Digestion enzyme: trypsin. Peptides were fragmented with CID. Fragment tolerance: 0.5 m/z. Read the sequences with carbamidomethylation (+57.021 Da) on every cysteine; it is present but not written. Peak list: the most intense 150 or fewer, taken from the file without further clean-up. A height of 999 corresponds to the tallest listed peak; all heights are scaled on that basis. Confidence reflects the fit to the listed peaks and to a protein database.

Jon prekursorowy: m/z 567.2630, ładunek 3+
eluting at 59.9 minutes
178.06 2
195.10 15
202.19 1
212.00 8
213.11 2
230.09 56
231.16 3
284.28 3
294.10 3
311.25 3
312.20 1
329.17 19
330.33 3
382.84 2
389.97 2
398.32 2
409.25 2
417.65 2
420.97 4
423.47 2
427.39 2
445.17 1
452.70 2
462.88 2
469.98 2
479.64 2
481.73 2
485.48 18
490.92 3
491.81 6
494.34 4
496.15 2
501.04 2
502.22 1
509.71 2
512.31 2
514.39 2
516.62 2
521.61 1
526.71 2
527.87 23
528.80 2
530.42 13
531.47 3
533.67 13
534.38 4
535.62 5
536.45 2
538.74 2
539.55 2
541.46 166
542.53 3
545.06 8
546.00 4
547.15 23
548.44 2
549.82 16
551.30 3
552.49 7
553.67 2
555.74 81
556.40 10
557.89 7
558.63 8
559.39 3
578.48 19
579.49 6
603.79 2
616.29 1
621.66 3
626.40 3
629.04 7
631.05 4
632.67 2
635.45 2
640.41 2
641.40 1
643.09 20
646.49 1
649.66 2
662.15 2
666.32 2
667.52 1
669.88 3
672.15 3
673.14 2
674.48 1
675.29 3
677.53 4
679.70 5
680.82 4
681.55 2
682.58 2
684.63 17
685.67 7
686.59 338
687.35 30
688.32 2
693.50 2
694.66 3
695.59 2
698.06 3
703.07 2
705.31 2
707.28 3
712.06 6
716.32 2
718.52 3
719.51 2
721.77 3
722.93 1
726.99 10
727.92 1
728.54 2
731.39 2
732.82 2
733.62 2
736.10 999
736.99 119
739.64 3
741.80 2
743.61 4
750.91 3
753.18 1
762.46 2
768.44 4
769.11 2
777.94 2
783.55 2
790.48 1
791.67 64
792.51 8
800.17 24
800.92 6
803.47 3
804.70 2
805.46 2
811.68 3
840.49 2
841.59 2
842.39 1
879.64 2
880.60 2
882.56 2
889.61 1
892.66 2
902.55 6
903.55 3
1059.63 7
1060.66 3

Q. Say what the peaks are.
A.
m/z 736.10: y11++
m/z 686.59: y10++
m/z 791.67: y12-NH3++
m/z 230.09: b2
m/z 800.17: y12++

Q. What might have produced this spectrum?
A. TQVSEWERDQYMK, 0.99